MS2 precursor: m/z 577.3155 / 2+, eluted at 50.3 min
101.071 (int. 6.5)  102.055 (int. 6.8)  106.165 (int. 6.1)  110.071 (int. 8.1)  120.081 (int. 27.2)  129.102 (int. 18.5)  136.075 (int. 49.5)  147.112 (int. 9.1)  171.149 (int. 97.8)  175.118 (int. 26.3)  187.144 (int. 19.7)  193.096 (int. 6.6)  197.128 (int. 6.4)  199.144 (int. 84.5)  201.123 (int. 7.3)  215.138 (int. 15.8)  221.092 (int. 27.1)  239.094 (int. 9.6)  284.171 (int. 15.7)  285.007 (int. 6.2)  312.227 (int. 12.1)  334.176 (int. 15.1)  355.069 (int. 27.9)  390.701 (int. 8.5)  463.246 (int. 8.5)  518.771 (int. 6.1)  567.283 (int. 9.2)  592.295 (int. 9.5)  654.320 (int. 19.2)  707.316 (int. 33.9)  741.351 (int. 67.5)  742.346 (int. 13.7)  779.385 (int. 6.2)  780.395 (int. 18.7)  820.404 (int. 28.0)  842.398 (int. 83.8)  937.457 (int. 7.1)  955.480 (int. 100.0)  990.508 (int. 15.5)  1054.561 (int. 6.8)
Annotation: {"175.118": "y1 +R", "567.283": "y5", "654.320": "y6 +S", "741.351": "y7 +S", "842.398": "y8 +T", "955.480": "y9 +L", "1054.561": "y10 +V", "199.144": "b2 +VV", "312.227": "b3 +L", "518.771": "y10-18^2", "171.149": "a2", "187.144": "internal LT-28", "197.128": "internal LT-18", "215.138": "internal LT", "120.081": "immonium F"}
Plausible peptides:
- VVLTSSSSAFR: 0.99
Elemental formula: C50H84N14O17
Precursor mass error: +2.2 ppm
Explained intensity: 61%
Bonds covered: 7 of 10
Organism: Marchantia polymorpha
Residues whose order the peaks leave open: S7-F10

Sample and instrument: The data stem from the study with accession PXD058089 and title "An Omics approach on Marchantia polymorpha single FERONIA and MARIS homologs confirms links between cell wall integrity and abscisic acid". Biological source: Marchantia polymorpha. Sample conditions: run type: fraction series; material: thallus with rhizoids; pooled conditions: Tak-1, Tak-2, Mpfer-1, Mpmri-1; extract: strong cation exchange fractionation; fraction: SCX fraction 8. For digestion, trypsin was used. Fragment spectra were generated by HCD and measured on Q Exactive Plus.